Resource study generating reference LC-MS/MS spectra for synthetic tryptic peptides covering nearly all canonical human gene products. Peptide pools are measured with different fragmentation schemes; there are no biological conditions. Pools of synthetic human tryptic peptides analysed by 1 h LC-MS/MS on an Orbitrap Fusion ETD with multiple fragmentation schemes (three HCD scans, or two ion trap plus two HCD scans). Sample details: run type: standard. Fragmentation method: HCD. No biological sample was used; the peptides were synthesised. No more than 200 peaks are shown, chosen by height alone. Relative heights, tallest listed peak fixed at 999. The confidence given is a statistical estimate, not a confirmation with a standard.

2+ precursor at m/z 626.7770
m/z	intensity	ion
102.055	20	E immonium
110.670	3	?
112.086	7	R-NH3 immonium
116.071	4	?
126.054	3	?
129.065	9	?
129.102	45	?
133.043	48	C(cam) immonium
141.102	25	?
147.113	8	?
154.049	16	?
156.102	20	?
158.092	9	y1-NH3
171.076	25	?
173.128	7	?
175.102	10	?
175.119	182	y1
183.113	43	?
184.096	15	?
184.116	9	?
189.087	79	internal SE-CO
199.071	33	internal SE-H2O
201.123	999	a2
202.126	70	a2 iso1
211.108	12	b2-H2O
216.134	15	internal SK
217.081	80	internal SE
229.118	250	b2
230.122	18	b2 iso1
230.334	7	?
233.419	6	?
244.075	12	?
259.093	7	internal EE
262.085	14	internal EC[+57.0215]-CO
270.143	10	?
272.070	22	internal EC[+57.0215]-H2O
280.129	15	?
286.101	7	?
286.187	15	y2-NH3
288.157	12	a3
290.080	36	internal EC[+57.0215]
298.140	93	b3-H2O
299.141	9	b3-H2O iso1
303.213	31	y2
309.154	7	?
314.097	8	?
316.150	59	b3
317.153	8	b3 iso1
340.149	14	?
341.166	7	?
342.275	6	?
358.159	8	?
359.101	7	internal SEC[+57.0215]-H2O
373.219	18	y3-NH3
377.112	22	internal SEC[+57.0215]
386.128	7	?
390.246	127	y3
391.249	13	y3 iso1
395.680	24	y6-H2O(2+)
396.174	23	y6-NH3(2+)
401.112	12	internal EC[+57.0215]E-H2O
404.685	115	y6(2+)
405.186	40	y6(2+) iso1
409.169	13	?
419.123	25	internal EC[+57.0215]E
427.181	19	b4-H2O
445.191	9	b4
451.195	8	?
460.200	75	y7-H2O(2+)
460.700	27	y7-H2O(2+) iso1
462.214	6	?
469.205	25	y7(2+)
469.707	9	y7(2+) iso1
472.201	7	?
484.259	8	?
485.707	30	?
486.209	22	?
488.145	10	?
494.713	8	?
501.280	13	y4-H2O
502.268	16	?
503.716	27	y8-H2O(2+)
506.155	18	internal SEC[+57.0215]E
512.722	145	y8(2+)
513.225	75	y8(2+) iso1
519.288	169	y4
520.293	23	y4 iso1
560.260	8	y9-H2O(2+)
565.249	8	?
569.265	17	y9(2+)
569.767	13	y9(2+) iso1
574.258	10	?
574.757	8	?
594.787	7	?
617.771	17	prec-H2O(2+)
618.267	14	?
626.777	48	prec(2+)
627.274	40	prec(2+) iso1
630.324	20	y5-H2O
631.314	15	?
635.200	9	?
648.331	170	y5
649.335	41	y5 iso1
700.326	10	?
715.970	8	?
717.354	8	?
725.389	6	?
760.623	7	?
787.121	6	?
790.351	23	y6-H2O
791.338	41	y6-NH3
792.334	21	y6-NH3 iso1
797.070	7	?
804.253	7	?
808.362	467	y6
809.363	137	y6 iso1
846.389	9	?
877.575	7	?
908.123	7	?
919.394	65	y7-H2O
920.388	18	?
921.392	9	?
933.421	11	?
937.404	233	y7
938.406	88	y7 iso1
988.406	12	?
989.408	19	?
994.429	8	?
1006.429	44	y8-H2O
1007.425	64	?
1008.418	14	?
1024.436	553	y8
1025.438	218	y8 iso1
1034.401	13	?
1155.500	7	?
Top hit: DLSEC[+57.0215]EESKR
Assignment confidence: 0.99
PTMs: carbamidomethylation on C5
Monoisotopic mass: 1251.5401 Da
Backbone bonds with an ion: 9 of 9
Order not fixed by the main ion series: none